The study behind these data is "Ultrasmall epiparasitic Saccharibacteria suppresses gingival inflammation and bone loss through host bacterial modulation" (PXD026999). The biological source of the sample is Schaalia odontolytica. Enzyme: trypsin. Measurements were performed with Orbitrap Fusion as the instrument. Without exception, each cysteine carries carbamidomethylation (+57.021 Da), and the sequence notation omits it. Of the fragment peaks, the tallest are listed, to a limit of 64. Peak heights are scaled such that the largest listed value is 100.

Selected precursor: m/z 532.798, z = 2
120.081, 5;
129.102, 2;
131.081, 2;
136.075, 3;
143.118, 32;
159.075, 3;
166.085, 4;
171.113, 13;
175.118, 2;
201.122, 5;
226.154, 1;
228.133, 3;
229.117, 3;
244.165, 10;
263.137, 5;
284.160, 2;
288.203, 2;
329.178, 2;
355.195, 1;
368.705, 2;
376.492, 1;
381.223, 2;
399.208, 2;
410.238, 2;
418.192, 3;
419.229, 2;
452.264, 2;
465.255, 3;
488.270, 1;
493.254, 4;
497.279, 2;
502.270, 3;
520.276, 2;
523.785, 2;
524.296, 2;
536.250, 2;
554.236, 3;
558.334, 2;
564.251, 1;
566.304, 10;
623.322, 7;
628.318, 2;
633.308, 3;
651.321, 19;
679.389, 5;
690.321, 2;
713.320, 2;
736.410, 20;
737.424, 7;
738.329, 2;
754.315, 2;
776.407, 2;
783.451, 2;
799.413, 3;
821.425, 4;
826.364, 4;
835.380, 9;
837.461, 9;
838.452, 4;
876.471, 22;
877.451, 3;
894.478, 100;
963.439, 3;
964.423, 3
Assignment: AVGTGLNAHPK - 0.99
Modified residues: none
Chemical formula: C46H77N15O14
Bond coverage: 9 of 10
Termini: one end was not made by the enzyme
Order not fixed by the main ion series: P10-K11
Marked peaks:
129.102 → y(1)-H2O
131.081 → GT-CO internal
143.118 → a(2)
159.075 → GT internal
171.113 → b(2)
226.154 → y(2)-H2O
228.133 → b(3)
244.165 → y(2)
329.178 → b(4)
368.705 → y(7) 2+
381.223 → y(3)
419.229 → y(8) 2+
452.264 → y(4)
488.270 → y(10)-H2O 2+
497.279 → y(10) 2+
523.785 → prec-H2O 2+
566.304 → y(5)
679.389 → y(6)
736.410 → y(7)
821.425 → b(9)
837.461 → y(8)
876.471 → y(9)-H2O
877.451 → y(9)-NH3
894.478 → y(9)